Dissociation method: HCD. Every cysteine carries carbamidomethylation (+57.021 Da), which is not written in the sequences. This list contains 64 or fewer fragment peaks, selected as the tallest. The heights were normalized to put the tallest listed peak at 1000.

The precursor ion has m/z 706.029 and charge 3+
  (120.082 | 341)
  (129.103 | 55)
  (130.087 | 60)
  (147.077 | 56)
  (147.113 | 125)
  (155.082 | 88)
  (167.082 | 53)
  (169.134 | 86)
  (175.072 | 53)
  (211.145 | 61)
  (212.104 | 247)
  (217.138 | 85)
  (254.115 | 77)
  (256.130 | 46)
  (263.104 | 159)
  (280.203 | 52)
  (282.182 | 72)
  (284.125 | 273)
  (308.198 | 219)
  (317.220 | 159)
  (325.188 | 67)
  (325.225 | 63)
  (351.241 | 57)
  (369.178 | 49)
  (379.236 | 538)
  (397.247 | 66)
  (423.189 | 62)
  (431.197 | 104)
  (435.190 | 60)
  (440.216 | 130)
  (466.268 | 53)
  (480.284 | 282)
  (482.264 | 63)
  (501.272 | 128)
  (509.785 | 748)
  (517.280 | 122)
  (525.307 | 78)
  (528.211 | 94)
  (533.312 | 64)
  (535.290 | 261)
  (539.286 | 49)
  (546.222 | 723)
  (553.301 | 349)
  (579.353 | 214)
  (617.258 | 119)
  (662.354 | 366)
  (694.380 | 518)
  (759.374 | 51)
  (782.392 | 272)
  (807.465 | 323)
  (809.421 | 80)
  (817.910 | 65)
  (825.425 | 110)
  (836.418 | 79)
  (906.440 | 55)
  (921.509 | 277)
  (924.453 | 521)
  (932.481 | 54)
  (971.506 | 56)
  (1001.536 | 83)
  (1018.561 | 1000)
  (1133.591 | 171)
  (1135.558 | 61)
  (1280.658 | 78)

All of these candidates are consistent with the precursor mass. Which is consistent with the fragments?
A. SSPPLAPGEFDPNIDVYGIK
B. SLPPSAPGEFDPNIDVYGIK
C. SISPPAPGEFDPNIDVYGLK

Option A. The counts of b and y ions that match are 19 for A, 16 for B and 16 for C.

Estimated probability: 99%
Annotation:
* 147.113 = y1
* 317.220 = y3
* 480.284 = y4
* 579.353 = y5
* 694.380 = y6
* 807.465 = y7
* 921.509 = y8
* 1018.561 = y9
* 509.785 = y9^2
* 1133.591 = y10
* 1280.658 = y11
* 782.392 = y14^2
* 817.910 = y15^2
* 971.506 = y18^2
* 175.072 = b2
* 369.178 = b4
* 482.264 = b5
* 553.301 = b6
* 836.418 = b9
* 129.103 = y1-H2O
* 130.087 = y1-NH3
* 1001.536 = y9-NH3
* 501.272 = y9-NH3^2
* 254.115 = b3-H2O
* 535.290 = b6-H2O
* 147.077 = a2
* 525.307 = a6
* 155.082 = internal PG
* 211.145 = internal PL
* 212.104 = internal PN
* 263.104 = internal FD
* 282.182 = internal PLA
* 284.125 = internal PGE
* 308.198 = internal PPL
* 325.188 = internal PNI
* 379.236 = internal PPLA
* 431.197 = internal PGEF
* 435.190 = internal DVYG
* 440.216 = internal DPNI
* 533.312 = internal PPLAPG
* 539.286 = internal PNIDV
* 546.222 = internal PGEFD
* 120.082 = immonium F